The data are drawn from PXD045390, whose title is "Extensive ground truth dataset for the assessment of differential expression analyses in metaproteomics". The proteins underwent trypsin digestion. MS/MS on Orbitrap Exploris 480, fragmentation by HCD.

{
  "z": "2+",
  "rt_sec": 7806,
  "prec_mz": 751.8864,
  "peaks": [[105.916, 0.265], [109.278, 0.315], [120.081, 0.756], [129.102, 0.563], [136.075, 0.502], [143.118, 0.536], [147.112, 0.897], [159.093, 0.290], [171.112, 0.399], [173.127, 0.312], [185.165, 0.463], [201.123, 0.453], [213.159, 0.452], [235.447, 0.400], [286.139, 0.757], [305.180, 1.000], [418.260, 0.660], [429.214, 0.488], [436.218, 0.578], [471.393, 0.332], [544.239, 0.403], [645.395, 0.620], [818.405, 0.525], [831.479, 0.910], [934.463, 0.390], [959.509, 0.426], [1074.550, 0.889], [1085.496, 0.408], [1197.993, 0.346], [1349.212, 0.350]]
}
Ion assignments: imm. F 120.081, y1-H2O 129.102, int. GL-CO 143.118, y1 147.112, imm. W 159.093, int. GL 171.112, y2-NH3 201.123, int. GLD 286.139, y3 305.180, y4 418.260, b4 429.214, b5 544.239, y6 645.395, y7 831.479, y9 1074.550, b9 1085.496
Best candidate: [-17.0265]-QFGLDQWNILSAK - high
Molecular formula: C70H103N17O20; Precursor mass error: +1.1 ppm; Share of listed intensity explained: 64%; Bond coverage: 7 of 12; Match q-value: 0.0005; Observed mass: 1501.758 Da; Stretches of unproven order: Q1-L4, N8-I9, S11-A12